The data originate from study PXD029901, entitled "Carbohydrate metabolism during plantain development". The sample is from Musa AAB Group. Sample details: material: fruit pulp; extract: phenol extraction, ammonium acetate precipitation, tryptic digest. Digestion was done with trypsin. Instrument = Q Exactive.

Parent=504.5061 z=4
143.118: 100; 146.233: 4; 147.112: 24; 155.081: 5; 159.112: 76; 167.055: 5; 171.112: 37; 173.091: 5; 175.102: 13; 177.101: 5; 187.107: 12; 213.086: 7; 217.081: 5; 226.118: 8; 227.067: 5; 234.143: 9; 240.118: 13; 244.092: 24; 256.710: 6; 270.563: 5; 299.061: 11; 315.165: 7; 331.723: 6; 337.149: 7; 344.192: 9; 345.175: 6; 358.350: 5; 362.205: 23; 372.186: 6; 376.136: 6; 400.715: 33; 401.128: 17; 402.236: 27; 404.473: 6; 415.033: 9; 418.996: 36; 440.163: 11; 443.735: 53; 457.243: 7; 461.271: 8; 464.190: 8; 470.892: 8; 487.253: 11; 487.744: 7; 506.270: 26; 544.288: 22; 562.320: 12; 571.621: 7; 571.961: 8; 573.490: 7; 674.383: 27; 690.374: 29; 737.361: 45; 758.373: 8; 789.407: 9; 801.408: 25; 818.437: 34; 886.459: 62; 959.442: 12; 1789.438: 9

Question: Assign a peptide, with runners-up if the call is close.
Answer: AVDQKPGASSTSPDGSKPASK, almost certain, 99%

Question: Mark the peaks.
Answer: 143.12 -> a2, 886.46 -> y9, 443.74 -> y9²⁺, 737.36 -> y16²⁺, 171.11 -> b2, 402.24 -> y4, 674.38 -> y7, 801.41 -> y17²⁺, 244.09 -> int. DQ, 147.11 -> y1, 487.25 -> y10²⁺, 789.41 -> y8, 234.14 -> y2, 226.12 -> int. PGA, 213.09 -> int. PD, 372.19 -> int. DQK, 155.08 -> int. PG

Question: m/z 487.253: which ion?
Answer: It is y10²⁺ at m/z 487.253: the last 10 residues (SPDGSKPASK), charge 2+.